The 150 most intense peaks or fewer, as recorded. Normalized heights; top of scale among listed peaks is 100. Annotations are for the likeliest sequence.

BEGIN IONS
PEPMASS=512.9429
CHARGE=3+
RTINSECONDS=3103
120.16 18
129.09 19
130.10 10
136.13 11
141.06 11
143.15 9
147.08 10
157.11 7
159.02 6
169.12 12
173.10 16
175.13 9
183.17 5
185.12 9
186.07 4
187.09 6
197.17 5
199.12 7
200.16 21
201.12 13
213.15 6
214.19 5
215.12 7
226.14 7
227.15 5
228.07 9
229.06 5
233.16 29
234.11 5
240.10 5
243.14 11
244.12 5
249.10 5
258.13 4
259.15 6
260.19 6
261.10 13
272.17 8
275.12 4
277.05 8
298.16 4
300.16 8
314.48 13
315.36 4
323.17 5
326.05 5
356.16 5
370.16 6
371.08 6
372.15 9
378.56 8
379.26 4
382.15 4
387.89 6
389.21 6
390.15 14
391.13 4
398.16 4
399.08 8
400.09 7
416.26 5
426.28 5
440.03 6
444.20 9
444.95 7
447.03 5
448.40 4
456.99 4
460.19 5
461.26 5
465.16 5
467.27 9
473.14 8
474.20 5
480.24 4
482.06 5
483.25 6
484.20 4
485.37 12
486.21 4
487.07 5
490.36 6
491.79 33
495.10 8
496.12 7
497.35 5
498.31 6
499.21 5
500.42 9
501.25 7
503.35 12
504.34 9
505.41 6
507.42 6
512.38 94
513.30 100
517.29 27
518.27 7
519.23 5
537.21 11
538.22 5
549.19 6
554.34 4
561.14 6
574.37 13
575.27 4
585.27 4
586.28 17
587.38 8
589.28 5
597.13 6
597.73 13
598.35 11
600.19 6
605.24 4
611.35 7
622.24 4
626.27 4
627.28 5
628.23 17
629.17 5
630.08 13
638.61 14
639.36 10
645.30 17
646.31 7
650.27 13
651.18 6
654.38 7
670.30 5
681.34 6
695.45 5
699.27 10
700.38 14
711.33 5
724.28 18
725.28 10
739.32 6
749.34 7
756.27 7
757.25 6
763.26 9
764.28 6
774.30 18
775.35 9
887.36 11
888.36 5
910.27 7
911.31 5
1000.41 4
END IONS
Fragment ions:
233.16 a2
517.29 y5
129.09 y1-H2O
120.16 immonium F
774.30 y7
645.30 y6
390.15 b3
650.27 b5
574.37 y10++
261.10 b2
537.21 b4
887.36 y8
147.08 y1
444.20 y8++
775.35 y7 M+1
372.15 b3-H2O or y3-NH3
518.27 y5 M+1
646.31 y6 M+1
387.89 y7++
389.21 y3
651.18 b5 M+1
888.36 y8 M+1
460.19 y4
323.17 y6++
695.45 y12++
538.22 b4 M+1
275.12 y2
391.13 b3 M+1
382.15 b6++
Proposed sequence: M(+15.99)IEFLLEQGANKK
P(correct): 99%
Competing matches: none close
Mods: oxidation on M1 | Formula: C68H113N17O21S | Theoretical neutral mass: 1535.8018 Da | Mass error: +3.3 ppm | Explained intensity: 22% | Cleavages seen: 12 of 12 | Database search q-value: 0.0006 | From protein: Myotrophin (A0A913YBT8) | Residues: 82-94 | Precursor neutral mass: 1535.807 Da

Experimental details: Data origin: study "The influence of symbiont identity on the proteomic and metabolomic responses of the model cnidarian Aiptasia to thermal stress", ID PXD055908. The sample analysed here came from Exaiptasia diaphana. Conditions of this sample: material: host tissue fraction (symbionts removed). The digest was prepared with trypsin. Acquired on Orbitrap Fusion Lumos with HCD. Fragment tolerance: 0.5 m/z.